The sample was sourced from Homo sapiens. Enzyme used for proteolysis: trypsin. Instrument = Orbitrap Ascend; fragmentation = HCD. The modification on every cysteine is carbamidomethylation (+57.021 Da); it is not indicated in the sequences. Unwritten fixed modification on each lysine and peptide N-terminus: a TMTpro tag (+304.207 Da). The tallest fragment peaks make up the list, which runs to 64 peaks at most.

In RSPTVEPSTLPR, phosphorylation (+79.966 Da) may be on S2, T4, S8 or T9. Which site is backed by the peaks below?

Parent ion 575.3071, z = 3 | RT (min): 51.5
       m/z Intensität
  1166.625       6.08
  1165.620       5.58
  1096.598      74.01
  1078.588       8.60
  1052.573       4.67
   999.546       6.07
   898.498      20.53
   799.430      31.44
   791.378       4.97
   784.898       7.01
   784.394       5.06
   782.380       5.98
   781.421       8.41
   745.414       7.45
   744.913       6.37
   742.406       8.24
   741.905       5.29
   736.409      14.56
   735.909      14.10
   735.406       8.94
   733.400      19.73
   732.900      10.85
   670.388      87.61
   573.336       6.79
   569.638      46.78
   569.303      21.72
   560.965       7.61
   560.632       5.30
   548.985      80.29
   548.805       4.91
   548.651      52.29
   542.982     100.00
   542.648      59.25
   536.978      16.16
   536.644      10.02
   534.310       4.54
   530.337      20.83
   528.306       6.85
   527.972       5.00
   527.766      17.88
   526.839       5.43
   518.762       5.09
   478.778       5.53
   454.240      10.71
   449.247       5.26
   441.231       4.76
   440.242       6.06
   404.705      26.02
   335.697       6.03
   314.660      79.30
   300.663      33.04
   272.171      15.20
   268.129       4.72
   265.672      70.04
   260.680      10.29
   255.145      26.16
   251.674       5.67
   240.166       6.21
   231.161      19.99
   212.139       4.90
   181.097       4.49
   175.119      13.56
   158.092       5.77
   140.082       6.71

The peptide is RS(ph)PTVEPSTLPR, with the modification on S2. Checked against b2++ at 314.660, y9 at 999.546 and y10 at 1096.598: S2 fits, no fit for T4. Looking at b2++ at 314.660, y6 at 670.388 and y10 at 1096.598, the match is with S2, not with S8. b2++ at 314.660, y6 at 670.388 and y10 at 1096.598 can be matched with the modification on S2, but not with it on T9.

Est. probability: 0.99
Marked peaks:
y1-NH3	158.092
y1	175.119
b1++	231.161
y2-NH3	255.145
b2-H3PO4++	265.672
y2	272.171
b2++	314.660
y6++	335.697
b4-H2O++	404.705
b5-H2O++	454.240
b6-H3PO4++	478.778
b6-H2O++	518.762
b6++	527.766
b2-H3PO4	530.337
prec-H3PO4+++	542.648
prec-H3PO4+++ iso1	542.982
y10++	548.805
prec-H2O+++	569.303
y5	573.336
y6	670.388
y7-H2O	781.421
y7	799.430
y8	898.498
y9	999.546
y10-H2O	1078.588
y10	1096.598
y11-H3PO4	1165.620
y11-H3PO4 iso1	1166.625